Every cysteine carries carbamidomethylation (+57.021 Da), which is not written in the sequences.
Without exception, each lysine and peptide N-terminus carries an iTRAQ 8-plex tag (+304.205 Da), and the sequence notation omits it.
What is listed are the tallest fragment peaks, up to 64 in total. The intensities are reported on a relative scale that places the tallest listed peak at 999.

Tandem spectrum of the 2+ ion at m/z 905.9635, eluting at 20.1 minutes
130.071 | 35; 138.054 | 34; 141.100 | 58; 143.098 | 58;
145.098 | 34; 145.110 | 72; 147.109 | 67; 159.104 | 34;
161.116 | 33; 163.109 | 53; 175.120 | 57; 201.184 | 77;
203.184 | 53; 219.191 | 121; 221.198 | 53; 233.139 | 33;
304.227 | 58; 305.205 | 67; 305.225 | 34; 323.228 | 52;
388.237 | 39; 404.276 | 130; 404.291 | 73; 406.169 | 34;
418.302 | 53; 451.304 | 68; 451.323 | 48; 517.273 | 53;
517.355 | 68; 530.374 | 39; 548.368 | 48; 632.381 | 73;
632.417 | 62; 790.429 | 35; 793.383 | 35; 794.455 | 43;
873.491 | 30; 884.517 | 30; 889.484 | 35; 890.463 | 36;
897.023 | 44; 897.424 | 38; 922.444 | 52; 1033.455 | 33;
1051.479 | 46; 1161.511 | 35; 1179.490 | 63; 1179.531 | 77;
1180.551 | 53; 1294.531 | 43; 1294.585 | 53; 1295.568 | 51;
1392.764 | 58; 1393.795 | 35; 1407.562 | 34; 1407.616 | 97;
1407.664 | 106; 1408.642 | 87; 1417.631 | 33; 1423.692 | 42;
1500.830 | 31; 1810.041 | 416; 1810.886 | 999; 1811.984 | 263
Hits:
#1 VIDQEEFEEVNR | very high, 99%
Molecular formula: C71[13C]7H123N20[15N]O28; Theoretical neutral mass: 1809.9052 Da; Precursor mass error: +4.0 ppm; Intensity explained: 17%; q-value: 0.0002; Precursor neutral mass: 1809.912 Da
Matched peaks:
y1: 175.120
y3: 388.237
y4: 517.273
y6: 793.383
y7: 922.444
y8: 1051.479
y9: 1179.531
y10: 1294.531
y11: 1407.616
b1: 404.276
b3: 632.381
b5: 889.484
b9: 1423.692
y8-H2O: 1033.455
y9-H2O: 1161.511

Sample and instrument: Sample origin: Arachis hypogaea. Enzymatic digestion was performed using trypsin. The experiment used TripleTOF 5600 as its mass spectrometer.